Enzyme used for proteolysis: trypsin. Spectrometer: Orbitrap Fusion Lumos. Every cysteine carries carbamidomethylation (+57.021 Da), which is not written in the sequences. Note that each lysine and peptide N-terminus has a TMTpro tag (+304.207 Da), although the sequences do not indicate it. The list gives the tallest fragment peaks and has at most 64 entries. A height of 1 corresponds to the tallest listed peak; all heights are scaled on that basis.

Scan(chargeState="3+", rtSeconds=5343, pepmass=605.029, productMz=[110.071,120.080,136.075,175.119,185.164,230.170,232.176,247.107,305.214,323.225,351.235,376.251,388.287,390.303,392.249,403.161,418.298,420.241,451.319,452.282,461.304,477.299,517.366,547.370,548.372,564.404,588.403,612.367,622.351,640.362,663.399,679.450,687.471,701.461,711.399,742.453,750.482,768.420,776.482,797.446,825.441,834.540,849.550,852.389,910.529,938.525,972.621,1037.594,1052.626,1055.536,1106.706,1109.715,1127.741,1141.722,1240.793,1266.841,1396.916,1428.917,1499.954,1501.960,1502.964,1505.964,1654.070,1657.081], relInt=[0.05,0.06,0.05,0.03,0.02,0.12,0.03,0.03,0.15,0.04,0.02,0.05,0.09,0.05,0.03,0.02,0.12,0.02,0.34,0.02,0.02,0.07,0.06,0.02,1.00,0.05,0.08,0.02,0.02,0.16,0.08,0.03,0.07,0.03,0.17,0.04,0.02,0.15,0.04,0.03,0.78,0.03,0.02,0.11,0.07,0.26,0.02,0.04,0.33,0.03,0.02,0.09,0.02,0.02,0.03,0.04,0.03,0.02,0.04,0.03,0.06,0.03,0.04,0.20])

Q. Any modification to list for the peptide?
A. No modifications to list.

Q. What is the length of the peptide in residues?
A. It has 12 residues.

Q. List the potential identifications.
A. ATYAGGLVLDPK
Match probability: 99%
Other contenders: none found

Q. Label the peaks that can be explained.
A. 136.08 = immonium Y | 305.21 = cleaved tag | 376.25 = b1+ | 451.32 = y1+ | 477.30 = b2+ | 548.37 = y2+ | 612.37 = a3+ | 622.35 = b3-H2O+ | 640.36 = b3+ | 663.40 = y3+ | 711.40 = b4+ | 768.42 = b5+ | 776.48 = y4+ | 797.45 = a6+ | 825.44 = b6+ | 910.53 = a7+ | 938.53 = b7+ | 1037.59 = b8+
Looks chimeric with: IVAVFKPK (3+, m/z 605.41): 517.37 = b2+ | 588.40 = b3+ | 687.47 = b4+ | 834.54 = b5+ | 1127.74 = y4+ | 1266.84 = b6+ | 1396.92 = y7+